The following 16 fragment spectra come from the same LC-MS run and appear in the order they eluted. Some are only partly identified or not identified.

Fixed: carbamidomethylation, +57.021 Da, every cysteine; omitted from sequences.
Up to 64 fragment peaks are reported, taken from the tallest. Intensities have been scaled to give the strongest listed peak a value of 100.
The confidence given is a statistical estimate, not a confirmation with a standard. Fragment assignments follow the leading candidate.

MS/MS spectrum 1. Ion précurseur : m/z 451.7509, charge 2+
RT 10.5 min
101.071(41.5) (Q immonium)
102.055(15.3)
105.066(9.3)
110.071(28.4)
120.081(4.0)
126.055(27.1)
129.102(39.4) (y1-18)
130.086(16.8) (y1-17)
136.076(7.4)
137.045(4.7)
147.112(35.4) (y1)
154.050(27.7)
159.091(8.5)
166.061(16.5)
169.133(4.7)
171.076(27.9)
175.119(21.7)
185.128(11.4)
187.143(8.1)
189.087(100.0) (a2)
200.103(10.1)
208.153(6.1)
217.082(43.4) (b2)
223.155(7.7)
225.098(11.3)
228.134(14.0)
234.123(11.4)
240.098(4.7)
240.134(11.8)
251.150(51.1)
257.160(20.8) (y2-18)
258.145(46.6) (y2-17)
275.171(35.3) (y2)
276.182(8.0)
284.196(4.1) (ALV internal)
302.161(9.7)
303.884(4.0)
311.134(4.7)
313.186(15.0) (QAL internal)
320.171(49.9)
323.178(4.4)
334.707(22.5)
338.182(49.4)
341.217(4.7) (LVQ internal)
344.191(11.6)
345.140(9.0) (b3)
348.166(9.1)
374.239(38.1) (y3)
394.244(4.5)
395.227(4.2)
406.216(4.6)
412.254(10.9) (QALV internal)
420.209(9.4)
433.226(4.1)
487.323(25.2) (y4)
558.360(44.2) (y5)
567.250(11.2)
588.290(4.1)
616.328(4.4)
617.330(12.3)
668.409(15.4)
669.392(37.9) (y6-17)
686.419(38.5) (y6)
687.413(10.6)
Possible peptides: {"SQ[+0.9840]QALVQK": "secure, 98%"}
Calculated mass: 901.4869 Da
Bond coverage: 6 of 7
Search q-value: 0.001
From protein: ATP synthase peripheral stalk subunit b, mitochondrial (ATP5PB, P24539)

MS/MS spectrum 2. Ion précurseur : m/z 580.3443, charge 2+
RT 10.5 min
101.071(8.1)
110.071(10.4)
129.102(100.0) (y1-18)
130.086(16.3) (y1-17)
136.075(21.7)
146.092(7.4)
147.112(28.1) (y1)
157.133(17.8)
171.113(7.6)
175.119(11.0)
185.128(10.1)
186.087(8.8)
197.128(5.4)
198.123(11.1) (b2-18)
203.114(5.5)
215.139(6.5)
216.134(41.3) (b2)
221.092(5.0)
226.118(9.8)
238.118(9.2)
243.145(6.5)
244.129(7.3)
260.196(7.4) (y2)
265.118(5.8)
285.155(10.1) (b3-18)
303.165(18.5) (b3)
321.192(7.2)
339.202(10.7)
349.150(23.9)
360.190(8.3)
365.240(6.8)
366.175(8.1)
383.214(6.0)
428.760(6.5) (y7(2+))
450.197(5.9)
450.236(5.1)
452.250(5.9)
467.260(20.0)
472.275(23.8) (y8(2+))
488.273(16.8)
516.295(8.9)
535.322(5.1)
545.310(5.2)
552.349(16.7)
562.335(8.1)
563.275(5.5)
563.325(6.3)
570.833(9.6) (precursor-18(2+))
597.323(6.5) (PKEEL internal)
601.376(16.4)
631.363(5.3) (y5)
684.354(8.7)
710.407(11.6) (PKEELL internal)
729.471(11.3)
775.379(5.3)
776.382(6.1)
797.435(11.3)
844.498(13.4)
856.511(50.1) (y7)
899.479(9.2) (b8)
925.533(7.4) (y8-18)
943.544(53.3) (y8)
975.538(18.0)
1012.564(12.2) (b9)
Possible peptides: {"SKSPKEELLK isolated at M+1": "probable, 95%"}
Calculated mass: 1157.6656 Da
Bond coverage: 5 of 9
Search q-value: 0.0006
From protein: Methylenetetrahydrofolate reductase (NADPH) (MTHFR, P42898)

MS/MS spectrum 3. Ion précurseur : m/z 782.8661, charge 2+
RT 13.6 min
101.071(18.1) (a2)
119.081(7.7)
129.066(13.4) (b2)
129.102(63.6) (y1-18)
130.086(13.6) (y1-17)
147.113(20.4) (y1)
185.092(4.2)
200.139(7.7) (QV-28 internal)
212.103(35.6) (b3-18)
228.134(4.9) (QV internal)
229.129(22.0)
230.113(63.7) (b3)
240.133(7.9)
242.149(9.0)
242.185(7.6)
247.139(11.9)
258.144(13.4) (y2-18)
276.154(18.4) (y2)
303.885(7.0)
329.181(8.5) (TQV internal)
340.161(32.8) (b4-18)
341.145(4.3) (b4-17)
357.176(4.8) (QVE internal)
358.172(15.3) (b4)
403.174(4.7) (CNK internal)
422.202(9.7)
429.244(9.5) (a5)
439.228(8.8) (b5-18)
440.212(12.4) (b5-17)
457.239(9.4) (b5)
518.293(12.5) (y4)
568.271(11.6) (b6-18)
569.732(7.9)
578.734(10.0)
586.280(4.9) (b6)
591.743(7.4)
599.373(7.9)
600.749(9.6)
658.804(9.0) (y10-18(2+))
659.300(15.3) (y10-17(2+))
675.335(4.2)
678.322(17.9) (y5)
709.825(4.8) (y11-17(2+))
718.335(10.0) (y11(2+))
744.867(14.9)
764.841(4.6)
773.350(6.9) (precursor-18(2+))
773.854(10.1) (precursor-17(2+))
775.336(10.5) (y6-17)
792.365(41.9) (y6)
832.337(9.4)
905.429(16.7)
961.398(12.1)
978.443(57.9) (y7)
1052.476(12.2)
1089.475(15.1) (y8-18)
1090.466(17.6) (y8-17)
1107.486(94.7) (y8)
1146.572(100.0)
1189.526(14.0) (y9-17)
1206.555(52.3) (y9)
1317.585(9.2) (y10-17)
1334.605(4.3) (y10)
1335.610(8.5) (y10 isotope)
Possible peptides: {"GATQVEWNCNKEK isolated at M+1": "secure, 99%"}
Calculated mass: 1562.7147 Da
Bond coverage: 10 of 12
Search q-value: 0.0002
From protein: A-kinase anchor protein SPHKAP (SPHKAP, Q2M3C7)

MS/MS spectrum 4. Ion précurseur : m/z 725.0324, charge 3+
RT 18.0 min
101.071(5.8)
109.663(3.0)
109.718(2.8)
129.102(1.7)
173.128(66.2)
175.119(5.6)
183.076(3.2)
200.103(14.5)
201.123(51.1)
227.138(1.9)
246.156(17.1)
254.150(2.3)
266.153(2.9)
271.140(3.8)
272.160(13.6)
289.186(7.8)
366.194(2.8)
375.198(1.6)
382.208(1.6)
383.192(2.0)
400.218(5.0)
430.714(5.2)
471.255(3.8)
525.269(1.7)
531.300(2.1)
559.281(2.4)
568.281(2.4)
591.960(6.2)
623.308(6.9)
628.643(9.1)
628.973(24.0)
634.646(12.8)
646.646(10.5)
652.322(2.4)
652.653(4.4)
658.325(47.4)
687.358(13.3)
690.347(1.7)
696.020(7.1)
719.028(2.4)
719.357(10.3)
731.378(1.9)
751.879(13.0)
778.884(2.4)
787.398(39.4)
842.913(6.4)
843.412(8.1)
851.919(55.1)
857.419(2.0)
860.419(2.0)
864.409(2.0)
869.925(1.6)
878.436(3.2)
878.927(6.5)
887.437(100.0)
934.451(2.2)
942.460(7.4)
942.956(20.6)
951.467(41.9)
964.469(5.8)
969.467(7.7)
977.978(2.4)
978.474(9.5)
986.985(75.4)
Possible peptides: no reliable match

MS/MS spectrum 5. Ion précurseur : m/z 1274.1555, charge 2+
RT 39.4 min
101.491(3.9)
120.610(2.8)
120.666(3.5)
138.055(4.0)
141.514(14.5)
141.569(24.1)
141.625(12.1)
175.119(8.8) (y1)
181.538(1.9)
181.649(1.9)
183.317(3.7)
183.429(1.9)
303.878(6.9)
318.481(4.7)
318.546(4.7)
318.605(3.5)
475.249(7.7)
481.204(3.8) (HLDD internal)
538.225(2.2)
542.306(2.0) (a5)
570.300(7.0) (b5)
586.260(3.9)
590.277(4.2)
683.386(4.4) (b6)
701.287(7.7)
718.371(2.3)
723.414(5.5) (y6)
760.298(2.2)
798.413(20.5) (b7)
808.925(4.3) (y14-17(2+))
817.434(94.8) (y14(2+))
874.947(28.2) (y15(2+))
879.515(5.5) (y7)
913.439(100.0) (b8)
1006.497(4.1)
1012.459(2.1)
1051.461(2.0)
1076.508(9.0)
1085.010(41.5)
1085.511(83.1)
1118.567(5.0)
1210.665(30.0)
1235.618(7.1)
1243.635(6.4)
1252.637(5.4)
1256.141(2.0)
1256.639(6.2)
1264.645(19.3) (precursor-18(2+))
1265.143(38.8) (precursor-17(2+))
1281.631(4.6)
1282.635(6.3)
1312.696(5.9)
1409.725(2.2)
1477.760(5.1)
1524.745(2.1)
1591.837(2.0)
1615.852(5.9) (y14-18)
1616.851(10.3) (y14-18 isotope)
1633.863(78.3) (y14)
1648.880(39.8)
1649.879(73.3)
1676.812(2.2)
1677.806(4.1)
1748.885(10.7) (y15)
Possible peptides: {"IVYGHLDDPASQEIERGKSYLR isolated at M+1": "probable, 90%"}
Calculated mass: 2545.2925 Da
Bond coverage: 7 of 21
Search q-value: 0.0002
From protein: Aconitate hydratase, mitochondrial (ACO2, Q99798)

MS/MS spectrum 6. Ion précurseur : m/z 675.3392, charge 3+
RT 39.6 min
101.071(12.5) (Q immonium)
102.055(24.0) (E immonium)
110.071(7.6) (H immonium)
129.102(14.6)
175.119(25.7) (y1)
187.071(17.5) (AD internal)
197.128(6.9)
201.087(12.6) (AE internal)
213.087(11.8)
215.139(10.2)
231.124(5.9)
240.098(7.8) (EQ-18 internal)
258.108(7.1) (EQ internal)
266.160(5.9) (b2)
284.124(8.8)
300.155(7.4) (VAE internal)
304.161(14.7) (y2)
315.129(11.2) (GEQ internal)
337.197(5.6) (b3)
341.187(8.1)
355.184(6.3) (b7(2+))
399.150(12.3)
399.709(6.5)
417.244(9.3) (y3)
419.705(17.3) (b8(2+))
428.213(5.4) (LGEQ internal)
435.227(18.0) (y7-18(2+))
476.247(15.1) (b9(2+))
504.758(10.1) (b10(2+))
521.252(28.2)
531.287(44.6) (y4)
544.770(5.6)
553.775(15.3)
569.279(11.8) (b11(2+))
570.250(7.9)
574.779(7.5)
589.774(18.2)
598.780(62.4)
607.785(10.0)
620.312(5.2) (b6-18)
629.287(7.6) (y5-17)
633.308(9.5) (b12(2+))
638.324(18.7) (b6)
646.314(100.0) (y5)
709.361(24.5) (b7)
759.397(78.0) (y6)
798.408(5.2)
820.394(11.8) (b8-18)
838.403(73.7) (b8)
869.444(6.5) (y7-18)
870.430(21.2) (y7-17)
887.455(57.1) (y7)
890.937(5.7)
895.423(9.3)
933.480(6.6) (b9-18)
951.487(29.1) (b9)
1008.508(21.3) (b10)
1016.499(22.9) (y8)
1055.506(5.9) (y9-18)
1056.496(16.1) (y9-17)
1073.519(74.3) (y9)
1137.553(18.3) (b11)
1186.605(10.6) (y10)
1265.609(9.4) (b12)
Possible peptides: {"KHADSVAELGEQIDNLQ[+0.9840]R": "secure, 98%"}
Calculated mass: 2022.9970 Da
Bond coverage: 14 of 17
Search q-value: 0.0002

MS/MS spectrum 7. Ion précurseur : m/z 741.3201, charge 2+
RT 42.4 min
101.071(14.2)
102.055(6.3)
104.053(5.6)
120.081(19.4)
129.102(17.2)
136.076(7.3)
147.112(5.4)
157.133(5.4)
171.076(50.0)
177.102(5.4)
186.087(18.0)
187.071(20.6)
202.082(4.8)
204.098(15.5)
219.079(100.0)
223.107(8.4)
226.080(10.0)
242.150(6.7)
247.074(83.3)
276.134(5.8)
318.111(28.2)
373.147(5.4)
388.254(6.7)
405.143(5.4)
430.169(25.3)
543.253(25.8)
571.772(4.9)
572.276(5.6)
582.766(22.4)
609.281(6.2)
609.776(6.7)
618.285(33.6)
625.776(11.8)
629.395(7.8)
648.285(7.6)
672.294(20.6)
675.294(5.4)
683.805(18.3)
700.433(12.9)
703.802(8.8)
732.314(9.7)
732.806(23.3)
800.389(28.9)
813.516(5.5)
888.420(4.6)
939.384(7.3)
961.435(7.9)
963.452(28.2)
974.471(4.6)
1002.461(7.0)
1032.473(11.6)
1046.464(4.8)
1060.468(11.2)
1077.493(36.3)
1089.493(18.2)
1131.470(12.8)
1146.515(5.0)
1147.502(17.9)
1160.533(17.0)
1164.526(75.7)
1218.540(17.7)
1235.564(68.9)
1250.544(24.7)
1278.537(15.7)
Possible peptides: not identified

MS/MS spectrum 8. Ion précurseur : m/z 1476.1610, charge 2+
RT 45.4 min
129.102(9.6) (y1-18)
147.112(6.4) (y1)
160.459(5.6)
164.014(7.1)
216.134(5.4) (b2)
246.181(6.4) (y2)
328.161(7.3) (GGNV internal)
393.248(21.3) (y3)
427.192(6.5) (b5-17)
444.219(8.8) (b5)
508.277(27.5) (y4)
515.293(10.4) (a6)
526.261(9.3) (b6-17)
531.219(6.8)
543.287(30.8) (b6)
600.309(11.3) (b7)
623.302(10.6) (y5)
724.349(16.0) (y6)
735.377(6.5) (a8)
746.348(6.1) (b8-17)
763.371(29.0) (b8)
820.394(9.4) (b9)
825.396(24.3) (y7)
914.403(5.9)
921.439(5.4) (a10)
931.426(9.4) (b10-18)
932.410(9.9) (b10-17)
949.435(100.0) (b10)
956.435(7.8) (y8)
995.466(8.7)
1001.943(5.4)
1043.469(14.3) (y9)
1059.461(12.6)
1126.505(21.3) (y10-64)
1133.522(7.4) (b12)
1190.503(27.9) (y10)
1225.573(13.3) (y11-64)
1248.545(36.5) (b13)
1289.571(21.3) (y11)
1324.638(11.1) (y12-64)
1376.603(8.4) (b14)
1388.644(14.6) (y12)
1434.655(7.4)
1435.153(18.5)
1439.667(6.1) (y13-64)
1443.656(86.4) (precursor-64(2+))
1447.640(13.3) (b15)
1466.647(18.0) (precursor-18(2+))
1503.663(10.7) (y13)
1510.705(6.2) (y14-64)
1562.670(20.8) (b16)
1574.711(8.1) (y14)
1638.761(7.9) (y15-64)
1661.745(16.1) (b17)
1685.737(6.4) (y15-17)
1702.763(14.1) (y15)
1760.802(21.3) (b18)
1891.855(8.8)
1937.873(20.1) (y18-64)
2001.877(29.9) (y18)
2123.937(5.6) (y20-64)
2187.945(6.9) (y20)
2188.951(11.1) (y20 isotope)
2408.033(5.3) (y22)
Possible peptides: {"SKGGNVGYGEPSDQADVVM[+15.9949]SMTTDDFVK isolated at M+1": "favoured, 65%", "SKGGNVGYGEPSDQADVVMSM[+15.9949]TTDDFVK isolated at M+1": "outside chance, 35%"}
From protein: Hydroxysteroid dehydrogenase-like protein 2 (HSDL2, Q6YN16)

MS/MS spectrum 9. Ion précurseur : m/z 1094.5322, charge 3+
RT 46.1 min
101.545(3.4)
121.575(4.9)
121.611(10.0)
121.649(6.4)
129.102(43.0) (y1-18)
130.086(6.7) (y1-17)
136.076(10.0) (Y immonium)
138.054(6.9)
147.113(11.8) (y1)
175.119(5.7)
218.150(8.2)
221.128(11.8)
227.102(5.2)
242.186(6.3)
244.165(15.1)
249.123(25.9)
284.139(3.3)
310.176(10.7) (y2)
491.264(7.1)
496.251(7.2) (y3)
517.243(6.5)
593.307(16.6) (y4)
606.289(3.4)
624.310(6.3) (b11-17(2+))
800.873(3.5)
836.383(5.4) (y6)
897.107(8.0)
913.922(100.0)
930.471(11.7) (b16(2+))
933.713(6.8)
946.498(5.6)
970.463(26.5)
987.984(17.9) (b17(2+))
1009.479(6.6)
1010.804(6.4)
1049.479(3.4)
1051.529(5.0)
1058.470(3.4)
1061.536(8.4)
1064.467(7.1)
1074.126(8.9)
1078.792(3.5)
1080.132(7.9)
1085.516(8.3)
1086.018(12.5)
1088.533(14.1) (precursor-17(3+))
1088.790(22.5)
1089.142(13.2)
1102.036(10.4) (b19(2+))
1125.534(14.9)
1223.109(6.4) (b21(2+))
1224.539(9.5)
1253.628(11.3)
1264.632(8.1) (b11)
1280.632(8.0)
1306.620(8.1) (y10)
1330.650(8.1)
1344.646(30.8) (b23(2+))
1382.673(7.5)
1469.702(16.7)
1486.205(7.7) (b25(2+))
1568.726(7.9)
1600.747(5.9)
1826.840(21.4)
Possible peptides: {"SSILQHERPTDRINPDDIDLENEPWYK isolated at M+1": "probable, 90%"}
Calculated mass: 3279.5796 Da
Bond coverage: 9 of 26
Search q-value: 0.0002
From protein: Isoform 2 of Sorbin and SH3 domain-containing protein 2 (SORBS2, O94875-2)

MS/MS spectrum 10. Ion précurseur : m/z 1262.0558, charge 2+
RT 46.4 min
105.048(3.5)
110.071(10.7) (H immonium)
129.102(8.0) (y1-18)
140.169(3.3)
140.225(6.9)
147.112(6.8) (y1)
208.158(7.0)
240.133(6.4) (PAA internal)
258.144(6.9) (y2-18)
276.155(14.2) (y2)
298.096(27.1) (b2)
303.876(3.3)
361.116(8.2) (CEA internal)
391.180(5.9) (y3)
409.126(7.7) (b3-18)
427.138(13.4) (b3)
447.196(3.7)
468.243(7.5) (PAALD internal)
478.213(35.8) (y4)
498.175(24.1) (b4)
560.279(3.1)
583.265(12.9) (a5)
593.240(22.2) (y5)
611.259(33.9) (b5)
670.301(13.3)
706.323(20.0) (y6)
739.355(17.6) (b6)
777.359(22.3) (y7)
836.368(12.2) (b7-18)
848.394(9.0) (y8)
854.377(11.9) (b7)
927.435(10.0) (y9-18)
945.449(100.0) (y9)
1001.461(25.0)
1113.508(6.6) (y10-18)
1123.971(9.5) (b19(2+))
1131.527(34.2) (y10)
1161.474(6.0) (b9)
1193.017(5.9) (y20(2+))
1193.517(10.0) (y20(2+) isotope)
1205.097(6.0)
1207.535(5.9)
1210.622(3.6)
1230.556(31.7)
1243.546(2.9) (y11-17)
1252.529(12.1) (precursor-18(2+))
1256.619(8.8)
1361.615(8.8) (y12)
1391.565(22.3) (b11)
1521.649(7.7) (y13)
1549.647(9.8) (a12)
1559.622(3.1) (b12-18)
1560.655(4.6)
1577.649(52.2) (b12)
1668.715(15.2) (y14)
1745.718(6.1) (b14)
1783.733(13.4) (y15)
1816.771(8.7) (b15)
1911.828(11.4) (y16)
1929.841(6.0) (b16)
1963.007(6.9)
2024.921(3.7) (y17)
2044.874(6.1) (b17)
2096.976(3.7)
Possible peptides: {"HCEALKDFCTEWPAALDSDEK isolated at M+1": "secure, 99%"}
Calculated mass: 2521.0890 Da
Bond coverage: 19 of 20
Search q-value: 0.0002
From protein: Small ribosomal subunit protein mS35 (MRPS35, P82673)

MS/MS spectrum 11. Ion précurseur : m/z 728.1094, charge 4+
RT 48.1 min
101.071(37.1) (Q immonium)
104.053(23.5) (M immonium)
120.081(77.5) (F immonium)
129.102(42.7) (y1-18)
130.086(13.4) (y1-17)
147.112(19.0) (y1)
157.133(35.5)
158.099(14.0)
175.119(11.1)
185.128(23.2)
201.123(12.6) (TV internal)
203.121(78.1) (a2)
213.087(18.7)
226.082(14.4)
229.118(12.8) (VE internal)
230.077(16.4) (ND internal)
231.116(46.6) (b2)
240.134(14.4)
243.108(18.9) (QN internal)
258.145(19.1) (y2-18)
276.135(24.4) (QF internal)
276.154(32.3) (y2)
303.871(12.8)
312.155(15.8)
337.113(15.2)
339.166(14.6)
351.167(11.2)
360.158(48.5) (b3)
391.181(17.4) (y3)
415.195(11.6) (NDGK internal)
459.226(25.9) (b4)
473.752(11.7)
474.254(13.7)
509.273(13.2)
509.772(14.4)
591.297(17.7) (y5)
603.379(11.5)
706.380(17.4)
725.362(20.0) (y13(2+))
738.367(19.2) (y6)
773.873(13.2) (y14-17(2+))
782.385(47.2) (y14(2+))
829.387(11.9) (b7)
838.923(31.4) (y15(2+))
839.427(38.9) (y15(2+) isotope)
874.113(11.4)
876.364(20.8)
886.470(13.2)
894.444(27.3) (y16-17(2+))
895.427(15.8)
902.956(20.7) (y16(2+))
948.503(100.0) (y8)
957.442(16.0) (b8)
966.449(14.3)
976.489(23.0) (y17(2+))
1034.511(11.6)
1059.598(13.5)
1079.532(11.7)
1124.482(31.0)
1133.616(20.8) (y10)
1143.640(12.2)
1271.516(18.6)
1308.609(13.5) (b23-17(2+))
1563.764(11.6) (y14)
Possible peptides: {"MVEVQNQQFQINSNDGKPLFTVDEK isolated at M+1": "secure, 99%"}
Calculated mass: 2907.4073 Da
Bond coverage: 16 of 24
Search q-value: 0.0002
From protein: Gamma-sarcoglycan (SGCG, Q13326)

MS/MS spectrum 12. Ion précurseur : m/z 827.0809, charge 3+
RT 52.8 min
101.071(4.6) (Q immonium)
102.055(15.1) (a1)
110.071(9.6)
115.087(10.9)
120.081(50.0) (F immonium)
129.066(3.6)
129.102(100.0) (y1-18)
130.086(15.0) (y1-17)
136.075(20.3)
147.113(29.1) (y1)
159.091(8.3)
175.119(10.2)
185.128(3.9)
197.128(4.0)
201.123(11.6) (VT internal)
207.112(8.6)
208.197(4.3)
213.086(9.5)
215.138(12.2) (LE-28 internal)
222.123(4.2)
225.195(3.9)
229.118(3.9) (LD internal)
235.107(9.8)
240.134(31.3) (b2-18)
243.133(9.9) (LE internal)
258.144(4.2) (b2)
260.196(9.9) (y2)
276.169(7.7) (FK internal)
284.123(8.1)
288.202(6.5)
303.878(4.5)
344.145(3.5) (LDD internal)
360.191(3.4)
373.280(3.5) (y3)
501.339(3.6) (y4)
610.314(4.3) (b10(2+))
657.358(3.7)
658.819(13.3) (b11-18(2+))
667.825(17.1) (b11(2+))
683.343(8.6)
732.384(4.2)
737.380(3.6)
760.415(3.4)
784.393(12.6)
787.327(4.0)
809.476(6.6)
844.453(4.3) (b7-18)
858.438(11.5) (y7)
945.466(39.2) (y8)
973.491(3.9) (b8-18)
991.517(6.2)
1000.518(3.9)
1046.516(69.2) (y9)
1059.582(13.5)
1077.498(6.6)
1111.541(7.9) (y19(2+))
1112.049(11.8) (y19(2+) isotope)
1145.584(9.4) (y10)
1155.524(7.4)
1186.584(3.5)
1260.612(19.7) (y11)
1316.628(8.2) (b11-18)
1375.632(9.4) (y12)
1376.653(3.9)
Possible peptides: {"EKSEFKLELDDVTSN[-17.0265]MEQIIK": "favoured, 70%"}

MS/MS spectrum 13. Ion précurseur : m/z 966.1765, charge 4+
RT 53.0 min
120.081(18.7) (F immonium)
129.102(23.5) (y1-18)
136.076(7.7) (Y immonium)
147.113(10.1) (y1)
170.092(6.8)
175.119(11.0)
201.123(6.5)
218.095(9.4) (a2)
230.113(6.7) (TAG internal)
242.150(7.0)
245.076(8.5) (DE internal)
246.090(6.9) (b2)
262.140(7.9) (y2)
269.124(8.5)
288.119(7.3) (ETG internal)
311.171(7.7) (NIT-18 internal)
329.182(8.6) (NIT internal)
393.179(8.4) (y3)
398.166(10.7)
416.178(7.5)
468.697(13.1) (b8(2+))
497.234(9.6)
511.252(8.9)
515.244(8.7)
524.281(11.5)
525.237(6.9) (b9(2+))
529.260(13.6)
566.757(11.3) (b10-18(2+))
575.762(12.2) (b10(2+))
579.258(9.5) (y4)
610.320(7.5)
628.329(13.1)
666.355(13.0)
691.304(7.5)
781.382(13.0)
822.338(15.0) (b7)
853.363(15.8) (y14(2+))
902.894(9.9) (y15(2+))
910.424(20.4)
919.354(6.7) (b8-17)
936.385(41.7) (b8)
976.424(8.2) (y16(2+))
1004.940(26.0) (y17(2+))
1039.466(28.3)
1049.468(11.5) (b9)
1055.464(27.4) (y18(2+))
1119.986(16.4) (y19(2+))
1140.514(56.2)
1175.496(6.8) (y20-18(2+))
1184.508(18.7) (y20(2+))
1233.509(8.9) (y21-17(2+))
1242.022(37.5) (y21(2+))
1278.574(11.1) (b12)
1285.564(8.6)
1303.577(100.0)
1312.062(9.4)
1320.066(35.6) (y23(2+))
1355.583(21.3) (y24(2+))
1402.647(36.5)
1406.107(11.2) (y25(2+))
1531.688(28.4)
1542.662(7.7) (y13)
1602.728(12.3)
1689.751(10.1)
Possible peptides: {"NMKDEGFNITAGVDEETGFVYGGNRFNCGTWMDK isolated at M+2": "secure, 99%"}
Calculated mass: 3858.6712 Da
Bond coverage: 20 of 33
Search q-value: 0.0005
From protein: Glycogen debranching enzyme (AGL, P35573)

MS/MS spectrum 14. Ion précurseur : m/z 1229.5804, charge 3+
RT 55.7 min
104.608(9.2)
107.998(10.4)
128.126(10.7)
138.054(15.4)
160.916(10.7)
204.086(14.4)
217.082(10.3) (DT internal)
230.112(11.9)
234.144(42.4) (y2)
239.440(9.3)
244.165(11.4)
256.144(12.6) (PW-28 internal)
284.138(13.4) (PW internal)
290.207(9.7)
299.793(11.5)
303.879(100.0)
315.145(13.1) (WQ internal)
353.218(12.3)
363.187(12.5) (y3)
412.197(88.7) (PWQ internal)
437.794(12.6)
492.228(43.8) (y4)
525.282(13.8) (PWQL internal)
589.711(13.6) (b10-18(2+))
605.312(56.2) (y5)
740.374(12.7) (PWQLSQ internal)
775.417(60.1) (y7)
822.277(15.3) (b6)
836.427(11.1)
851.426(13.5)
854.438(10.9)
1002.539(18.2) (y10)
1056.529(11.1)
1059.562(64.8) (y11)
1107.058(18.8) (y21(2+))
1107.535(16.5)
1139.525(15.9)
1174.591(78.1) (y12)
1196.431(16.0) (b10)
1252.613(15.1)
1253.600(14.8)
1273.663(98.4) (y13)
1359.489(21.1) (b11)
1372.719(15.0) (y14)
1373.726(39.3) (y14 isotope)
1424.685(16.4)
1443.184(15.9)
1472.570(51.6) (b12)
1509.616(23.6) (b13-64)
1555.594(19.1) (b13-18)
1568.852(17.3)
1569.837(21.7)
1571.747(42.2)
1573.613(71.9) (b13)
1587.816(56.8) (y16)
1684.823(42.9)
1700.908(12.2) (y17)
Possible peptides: {"CRM[+15.9949]NEDTGTDYITPWQLSQVVDGGGIGIIEESK isolated at M+2": "secure, 99%"}
Calculated mass: 3683.7083 Da
Bond coverage: 17 of 32
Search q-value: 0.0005
From protein: Prostaglandin reductase 2 (PTGR2, Q8N8N7)

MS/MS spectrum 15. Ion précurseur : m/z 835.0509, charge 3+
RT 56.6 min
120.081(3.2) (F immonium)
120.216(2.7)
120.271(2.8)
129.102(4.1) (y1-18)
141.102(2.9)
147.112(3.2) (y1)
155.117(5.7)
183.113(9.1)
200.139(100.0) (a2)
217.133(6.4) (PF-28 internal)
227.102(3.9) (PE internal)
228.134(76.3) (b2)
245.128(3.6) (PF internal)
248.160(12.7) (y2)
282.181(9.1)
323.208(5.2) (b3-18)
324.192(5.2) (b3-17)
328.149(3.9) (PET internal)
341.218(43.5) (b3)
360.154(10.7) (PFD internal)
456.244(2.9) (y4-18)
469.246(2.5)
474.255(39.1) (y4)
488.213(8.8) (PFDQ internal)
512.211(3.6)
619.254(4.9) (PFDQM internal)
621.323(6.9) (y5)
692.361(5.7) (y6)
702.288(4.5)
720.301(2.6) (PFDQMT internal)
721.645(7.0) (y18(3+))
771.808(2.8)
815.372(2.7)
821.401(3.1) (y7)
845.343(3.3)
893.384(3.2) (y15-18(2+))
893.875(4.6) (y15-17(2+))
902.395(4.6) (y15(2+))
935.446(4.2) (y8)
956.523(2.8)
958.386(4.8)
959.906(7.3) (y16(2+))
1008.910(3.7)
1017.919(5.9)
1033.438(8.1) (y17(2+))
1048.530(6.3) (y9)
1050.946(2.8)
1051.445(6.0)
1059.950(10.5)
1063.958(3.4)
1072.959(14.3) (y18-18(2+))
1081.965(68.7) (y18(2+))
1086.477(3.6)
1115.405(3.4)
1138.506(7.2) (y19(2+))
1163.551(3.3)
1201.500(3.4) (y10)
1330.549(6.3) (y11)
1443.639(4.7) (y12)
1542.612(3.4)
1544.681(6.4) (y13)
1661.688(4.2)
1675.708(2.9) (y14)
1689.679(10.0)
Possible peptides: {"NLIPFDQMTIEDLNEAFPETK and a calcium ion in place of two protons (+37.947 Da), position not fixed by the fragments": "probable, 90%"}
From protein: ATP synthase peripheral stalk subunit d, mitochondrial (ATP5PD, O75947)

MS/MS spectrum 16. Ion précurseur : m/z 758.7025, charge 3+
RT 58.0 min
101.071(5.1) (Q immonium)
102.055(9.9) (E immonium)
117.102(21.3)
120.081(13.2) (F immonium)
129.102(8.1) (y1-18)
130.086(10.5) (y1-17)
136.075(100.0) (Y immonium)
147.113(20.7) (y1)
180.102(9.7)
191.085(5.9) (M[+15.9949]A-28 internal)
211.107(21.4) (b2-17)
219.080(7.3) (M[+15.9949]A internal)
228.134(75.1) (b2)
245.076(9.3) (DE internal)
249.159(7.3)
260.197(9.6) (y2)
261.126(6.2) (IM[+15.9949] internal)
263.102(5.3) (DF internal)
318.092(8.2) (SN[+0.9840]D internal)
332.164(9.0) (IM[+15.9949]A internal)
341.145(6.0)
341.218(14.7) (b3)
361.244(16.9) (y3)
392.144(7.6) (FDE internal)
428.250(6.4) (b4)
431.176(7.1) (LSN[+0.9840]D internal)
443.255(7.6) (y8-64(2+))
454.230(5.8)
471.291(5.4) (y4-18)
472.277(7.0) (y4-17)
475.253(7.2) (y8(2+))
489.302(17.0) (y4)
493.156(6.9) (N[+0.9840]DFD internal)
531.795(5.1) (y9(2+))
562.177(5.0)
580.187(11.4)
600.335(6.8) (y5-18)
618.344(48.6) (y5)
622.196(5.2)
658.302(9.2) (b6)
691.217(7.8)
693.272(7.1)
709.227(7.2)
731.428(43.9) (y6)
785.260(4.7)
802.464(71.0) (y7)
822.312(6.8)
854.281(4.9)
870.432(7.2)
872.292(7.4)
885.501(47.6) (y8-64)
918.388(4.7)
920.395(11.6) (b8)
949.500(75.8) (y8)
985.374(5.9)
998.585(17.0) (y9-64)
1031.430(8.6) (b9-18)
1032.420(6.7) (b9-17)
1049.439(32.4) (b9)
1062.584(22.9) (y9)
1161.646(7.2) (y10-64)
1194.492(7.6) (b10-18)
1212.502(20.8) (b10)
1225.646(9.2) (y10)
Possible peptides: {"VQLSN[+0.9840]DFDEYIM[+15.9949]AIEQTIK": "probable, 95%"}
Calculated mass: 2273.0773 Da
Bond coverage: 15 of 18
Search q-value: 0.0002
From protein: Complement C3 (C3, P01024)

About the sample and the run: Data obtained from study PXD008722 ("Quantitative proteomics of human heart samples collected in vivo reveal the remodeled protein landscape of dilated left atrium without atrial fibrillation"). Sampled organism(s): Homo sapiens. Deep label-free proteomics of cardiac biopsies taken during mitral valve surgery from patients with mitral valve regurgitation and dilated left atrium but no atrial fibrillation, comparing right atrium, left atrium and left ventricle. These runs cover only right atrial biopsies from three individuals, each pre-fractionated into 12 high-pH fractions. Recorded for this sample: material: right atrium biopsy; clinical group: mitral valve regurgitation; fraction: 8. Proteins were digested with trypsin. The fragmentation method was HCD, and the measurements were made on Q Exactive.